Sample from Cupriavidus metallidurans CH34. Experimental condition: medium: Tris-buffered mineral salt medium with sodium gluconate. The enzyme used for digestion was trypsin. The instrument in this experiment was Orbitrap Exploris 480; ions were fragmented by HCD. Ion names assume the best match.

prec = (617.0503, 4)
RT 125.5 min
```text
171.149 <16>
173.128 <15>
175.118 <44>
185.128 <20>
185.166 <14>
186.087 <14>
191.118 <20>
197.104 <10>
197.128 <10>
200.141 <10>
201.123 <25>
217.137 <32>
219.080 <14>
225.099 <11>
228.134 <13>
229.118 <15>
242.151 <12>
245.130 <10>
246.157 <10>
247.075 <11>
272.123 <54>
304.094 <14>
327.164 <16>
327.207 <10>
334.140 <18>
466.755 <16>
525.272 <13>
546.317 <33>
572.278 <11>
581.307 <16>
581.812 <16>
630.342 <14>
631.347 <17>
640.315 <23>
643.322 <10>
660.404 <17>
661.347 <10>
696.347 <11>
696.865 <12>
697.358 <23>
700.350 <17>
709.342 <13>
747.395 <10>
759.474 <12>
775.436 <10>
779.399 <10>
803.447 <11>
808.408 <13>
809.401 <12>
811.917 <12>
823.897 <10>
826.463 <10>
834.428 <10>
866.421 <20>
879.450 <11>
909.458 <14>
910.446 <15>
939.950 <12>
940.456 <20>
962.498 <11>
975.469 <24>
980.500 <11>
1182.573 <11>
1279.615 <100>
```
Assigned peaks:
m/z 1279.62: y9
m/z 272.12: b3
m/z 175.12: y1
m/z 546.32: y3
m/z 975.47: y15(2+)
m/z 640.32: y9(2+)
m/z 940.46: y14(2+) isotope
m/z 866.42: y13(2+)
m/z 334.14: int. AFD
m/z 304.09: int. GDM
m/z 909.46: y6
m/z 808.41: y5
m/z 939.95: y14(2+)
m/z 1182.57: y8
m/z 661.35: y4
Putative peptide: VGDMIAFDISHPC[Carbamidomethyl]LTFDK[Carbamidomethyl]WR (likely)